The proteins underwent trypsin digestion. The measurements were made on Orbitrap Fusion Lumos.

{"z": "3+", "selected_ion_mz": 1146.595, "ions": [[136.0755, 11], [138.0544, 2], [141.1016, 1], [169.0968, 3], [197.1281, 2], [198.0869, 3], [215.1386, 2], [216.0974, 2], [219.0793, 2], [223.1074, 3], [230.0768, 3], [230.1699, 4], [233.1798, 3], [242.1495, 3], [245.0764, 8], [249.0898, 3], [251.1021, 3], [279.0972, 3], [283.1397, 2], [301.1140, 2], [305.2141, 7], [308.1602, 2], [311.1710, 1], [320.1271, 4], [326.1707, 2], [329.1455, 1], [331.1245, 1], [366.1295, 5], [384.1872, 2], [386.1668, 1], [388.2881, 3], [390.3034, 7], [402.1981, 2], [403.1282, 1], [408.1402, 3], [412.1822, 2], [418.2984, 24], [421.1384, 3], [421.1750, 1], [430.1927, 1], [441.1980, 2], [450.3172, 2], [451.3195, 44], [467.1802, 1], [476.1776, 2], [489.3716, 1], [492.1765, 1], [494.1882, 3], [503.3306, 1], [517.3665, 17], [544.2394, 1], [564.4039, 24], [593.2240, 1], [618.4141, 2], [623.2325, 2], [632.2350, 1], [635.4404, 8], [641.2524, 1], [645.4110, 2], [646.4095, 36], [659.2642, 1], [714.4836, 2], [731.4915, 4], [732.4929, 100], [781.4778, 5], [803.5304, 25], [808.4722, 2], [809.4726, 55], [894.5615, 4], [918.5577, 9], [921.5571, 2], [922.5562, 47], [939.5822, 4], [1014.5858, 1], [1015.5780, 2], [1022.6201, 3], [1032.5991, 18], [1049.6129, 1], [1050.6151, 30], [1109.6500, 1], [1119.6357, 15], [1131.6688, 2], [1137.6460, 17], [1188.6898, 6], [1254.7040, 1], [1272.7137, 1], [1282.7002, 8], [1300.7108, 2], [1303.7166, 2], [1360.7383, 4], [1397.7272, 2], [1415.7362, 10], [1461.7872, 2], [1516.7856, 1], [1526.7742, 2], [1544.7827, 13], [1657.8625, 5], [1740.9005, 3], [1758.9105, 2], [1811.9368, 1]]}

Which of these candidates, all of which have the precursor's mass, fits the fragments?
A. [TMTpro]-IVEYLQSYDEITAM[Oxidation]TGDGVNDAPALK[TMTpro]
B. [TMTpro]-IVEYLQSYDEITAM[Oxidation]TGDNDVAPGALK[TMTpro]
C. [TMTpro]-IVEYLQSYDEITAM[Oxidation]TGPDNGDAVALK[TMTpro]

The answer is A. Ion types: b and y; matched: 24 for A, 19 for B and 18 for C.

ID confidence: 99%
Ion assignments: imm(Y) (136.0755) | AP-CO internal (141.1016) | AP internal (169.0968) | IT-H2O internal (197.1281) | QS-H2O internal (198.0869) | IT internal (215.1386) | QS internal (216.0974) | AM[Oxidation] internal (219.0793) | SY-CO internal (223.1074) | ND internal (230.0768) | LQ internal (242.1495) | DE internal (245.0764) | M[Oxidation]T internal (249.0898) | SY internal (251.1021) | YD internal (279.0972) | NDA internal (301.1140) | tag ion (305.2141) | TAM[Oxidation] internal (320.1271) | VND internal (329.1455) | TGDG internal (331.1245) | SYD internal (366.1295) | DGVN internal (386.1668) | a1+ (390.3034) | YDE internal (408.1402) | b1+ (418.2984) | M[Oxidation]TGD internal (421.1384) | TAM[Oxidation]T internal (421.1750) | y1+ (451.3195) | a2+ (489.3716) | QSYD internal (494.1882) | b2+ (517.3665) | y2+ (564.4039) | a3+ (618.4141) | y3+ (635.4404) | b3+ (646.4095) | y4-H2O+ (714.4836) | y4+ (732.4929) | a4+ (781.4778) | y5+ (803.5304) | b4+ (809.4726) | a5+ (894.5615) | y6+ (918.5577) | b5+ (922.5562) | y7-H2O+ (1014.5858) | y7-NH3+ (1015.5780) | a6+ (1022.6201) | y7+ (1032.5991) | b6+ (1050.6151) | a7+ (1109.6500) | b7-H2O+ (1119.6357) | y8+ (1131.6688) | b7+ (1137.6460) | y9+ (1188.6898) | a8+ (1272.7137) | b8-H2O+ (1282.7002) | b8+ (1300.7108) | y10+ (1303.7166) | y11+ (1360.7383) | b9-H2O+ (1397.7272) | b9+ (1415.7362) | y12+ (1461.7872) | a10+ (1516.7856) | b10-H2O+ (1526.7742) | b10+ (1544.7827) | b11+ (1657.8625) | b12-H2O+ (1740.9005) | b12+ (1758.9105) | b13-H2O+ (1811.9368)